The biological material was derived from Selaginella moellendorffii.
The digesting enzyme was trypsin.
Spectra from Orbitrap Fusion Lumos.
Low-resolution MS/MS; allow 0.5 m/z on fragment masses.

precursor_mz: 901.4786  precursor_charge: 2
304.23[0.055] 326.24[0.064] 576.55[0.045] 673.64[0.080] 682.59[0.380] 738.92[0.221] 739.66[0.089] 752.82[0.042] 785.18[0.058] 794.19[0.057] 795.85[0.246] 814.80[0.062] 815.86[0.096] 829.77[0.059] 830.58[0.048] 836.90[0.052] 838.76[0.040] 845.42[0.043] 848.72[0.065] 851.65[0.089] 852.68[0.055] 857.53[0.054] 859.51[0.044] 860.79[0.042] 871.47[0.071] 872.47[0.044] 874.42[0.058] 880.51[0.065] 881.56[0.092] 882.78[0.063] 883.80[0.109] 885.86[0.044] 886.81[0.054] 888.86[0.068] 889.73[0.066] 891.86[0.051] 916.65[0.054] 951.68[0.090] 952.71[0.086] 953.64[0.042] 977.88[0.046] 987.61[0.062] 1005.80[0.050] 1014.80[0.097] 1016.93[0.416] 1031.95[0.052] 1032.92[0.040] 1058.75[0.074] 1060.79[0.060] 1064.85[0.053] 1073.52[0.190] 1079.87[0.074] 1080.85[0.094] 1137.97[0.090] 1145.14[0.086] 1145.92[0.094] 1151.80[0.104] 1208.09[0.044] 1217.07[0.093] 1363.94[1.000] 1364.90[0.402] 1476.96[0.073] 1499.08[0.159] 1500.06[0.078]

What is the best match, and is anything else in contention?
1. IVIIPDHYIFTADER 99%

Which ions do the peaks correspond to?
304.23: y2+; 576.55: y9++; 682.59: y11++; 795.85: y13++; 851.65: y7+; 852.68: y7+ iso1; 951.68: b8+; 1014.80: y8+; 1064.85: b9+; 1151.80: y9+; 1363.94: y11+; 1364.90: y11+ iso1; 1476.96: y12+; 1499.08: b13+; 1500.06: b13+ iso1